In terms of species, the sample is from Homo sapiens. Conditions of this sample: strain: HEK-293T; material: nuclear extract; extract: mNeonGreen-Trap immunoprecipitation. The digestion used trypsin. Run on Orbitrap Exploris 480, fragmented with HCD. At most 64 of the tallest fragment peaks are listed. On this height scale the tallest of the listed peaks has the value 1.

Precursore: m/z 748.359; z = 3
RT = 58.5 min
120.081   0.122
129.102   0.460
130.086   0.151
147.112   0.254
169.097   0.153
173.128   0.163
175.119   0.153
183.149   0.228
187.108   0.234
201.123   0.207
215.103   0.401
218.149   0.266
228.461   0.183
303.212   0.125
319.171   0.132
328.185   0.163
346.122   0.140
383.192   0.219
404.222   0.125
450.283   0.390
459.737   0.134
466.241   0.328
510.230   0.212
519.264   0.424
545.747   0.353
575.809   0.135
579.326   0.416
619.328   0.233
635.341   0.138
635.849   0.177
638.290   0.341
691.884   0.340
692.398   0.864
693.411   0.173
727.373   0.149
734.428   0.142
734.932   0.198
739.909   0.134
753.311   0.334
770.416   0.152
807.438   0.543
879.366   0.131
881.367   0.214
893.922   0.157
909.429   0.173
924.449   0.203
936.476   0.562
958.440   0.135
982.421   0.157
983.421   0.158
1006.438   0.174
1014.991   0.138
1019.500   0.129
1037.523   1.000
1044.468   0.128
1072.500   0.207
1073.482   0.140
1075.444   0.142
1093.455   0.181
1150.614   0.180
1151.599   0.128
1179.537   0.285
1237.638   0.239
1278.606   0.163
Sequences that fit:
1. VDLENRC[Trioxidation]QSLTEDLEFRK, 0.85
Modifications: trioxidation on C7 | Matched intensity: 59% | Protein: Lamin-B1 (LMNB1, P20700) | Position in protein: 192-209 | Precursor neutral mass: 2242.055 Da
Peak assignments:
120.081   0.122 imm F
129.102   0.460 y1-H2O
130.086   0.151 y1-NH3
147.112   0.254 y1
169.097   0.153 ?
173.128   0.163 internal-SL-CO
175.119   0.153 ?
183.149   0.228 ?
187.108   0.234 a2
201.123   0.207 internal-SL
215.103   0.401 b2
218.149   0.266 ?
228.461   0.183 ?
303.212   0.125 y2
319.171   0.132 ?
328.185   0.163 b3
346.122   0.140 internal-TED
383.192   0.219 ?
404.222   0.125 y6 2+
450.283   0.390 y3
459.737   0.134 y7-H2O 2+
466.241   0.328 ?
510.230   0.212 ?
519.264   0.424 y8 2+
545.747   0.353 ?
575.809   0.135 y9 2+
579.326   0.416 y4
619.328   0.233 y10 2+
635.341   0.138 ?
635.849   0.177 ?
638.290   0.341 ?
691.884   0.340 ?
692.398   0.864 y5
693.411   0.173 ?
727.373   0.149 b6
734.428   0.142 ?
734.932   0.198 ?
739.909   0.134 ?
753.311   0.334 ?
770.416   0.152 ?
807.438   0.543 y6
879.366   0.131 ?
881.367   0.214 ?
893.922   0.157 y14 2+
909.429   0.173 ?
924.449   0.203 ?
936.476   0.562 y7
958.440   0.135 y15 2+
982.421   0.157 ?
983.421   0.158 ?
1006.438   0.174 b8
1014.991   0.138 y16 2+
1019.500   0.129 y8-H2O
1037.523   1.000 y8
1044.468   0.128 ?
1072.500   0.207 y17 2+
1073.482   0.140 ?
1075.444   0.142 b9-H2O
1093.455   0.181 b9
1150.614   0.180 y9
1151.599   0.128 ?
1179.537   0.285 ?
1237.638   0.239 y10
1278.606   0.163 ?